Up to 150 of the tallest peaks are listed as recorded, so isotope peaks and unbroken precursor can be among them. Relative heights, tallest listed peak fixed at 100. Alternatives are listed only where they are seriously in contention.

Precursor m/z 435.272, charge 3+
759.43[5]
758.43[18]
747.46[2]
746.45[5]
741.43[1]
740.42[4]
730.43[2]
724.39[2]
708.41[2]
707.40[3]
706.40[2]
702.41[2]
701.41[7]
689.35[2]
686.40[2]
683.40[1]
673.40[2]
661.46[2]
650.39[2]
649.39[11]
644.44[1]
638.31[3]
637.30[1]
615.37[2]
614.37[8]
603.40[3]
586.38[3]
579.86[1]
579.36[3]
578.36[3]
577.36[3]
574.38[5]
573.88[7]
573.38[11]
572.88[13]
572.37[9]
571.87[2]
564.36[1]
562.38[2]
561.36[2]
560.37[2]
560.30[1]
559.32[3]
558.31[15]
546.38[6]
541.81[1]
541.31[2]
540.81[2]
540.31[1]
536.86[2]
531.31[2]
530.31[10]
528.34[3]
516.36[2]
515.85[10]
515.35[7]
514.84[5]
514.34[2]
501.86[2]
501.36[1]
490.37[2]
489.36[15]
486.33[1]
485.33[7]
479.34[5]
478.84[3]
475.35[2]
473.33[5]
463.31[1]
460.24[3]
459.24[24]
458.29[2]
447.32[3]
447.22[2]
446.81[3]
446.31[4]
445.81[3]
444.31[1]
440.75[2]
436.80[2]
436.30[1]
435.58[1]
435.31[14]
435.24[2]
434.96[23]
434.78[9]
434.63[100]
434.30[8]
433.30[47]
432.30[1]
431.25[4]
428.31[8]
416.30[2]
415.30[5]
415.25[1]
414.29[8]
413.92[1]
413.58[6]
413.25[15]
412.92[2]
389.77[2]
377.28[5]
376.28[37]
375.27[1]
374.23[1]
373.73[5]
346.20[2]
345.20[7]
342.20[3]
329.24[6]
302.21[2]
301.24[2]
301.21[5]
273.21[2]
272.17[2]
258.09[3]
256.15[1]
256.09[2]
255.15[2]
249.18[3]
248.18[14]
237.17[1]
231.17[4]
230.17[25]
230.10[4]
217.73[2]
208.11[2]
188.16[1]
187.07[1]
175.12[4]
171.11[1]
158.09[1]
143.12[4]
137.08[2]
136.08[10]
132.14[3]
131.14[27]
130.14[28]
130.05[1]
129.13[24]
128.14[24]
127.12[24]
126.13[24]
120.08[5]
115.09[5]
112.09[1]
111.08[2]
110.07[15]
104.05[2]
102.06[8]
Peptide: (+229.16)-VVGESGLGK(+229.16)
Probability correct: 99%
Modifications: a TMT 6/10/11-plex tag on the N-terminus and a TMT 6/10/11-plex tag on K9
Monoisotopic mass: 1302.7913 Da
Intensity explained: 39%
Backbone bonds with an ion: 8 of 8
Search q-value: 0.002
Neutral mass: 1302.794 Da
Assignments:
Imm-E	102.06
reporter	126.13
reporter	127.12
reporter	128.14
reporter	129.13
reporter	130.14
reporter	131.14
reporter M+1	132.14
intact tag	230.17
intact tag M+1	231.17
a1	301.24
b1	329.24
y1	376.28
y1 M+1	377.28
b2	428.31
y2	433.30
y2 M+1	434.30
b3	485.33
b3 M+1	486.33
y3	546.38
y4-NH3	586.38
y4	603.40
b4	614.37
b4 M+1	615.37
y5-NH3	673.40
b5-H2O	683.40
b5	701.41
b5 M+1	702.41
a6	730.43
b6-H2O	740.42
b6	758.43
b6 M+1	759.43

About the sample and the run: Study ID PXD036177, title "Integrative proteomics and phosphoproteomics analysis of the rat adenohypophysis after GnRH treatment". Material from Rattus norvegicus was analysed. The sample was digested using trypsin. The measurements used Q Exactive HF as the mass spectrometer and HCD for fragmentation.